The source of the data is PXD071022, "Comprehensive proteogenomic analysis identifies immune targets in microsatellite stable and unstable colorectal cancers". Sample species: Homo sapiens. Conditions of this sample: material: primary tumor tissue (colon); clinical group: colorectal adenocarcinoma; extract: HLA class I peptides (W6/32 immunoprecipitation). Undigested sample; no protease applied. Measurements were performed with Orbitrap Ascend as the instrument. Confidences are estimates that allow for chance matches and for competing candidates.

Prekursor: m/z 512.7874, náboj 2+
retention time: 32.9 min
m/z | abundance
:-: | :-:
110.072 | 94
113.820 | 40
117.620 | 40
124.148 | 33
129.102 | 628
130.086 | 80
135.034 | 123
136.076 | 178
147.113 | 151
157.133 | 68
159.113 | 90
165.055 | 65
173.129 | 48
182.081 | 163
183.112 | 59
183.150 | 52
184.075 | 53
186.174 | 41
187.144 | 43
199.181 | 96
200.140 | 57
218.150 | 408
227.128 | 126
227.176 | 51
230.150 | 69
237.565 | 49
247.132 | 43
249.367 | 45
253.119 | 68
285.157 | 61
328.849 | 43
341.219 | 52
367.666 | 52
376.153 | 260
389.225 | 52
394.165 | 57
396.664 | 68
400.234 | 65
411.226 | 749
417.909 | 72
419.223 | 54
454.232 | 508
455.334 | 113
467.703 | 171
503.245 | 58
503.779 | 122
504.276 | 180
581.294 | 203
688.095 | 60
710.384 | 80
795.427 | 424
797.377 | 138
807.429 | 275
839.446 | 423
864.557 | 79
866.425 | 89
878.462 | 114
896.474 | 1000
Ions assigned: 147.113 is y_1 | 218.150 is y_2 | 581.294 is y_5 | 795.427 is y_7 | 896.474 is y_8 | 230.150 is b_2 | 807.429 is b_7 | 878.462 is b_8 | 129.102 is y_1-H2O | 130.086 is y_1-NH3 | 200.140 is y_2-H2O | 503.779 is precursor-H2O++ | 504.276 is precursor-NH3++
Potential peptides:
* KTTIFTDAK 99%
PTMs: none | Molecular formula: C46H77N11O15 | Theoretical neutral mass: 1023.5601 Da | Error: +0.2 ppm | Bonds covered: 5 of 8 | Protein: Elongin-B (ELOB, Q15370) | Protein's organism: Homo sapiens | Neutral mass: 1023.560 Da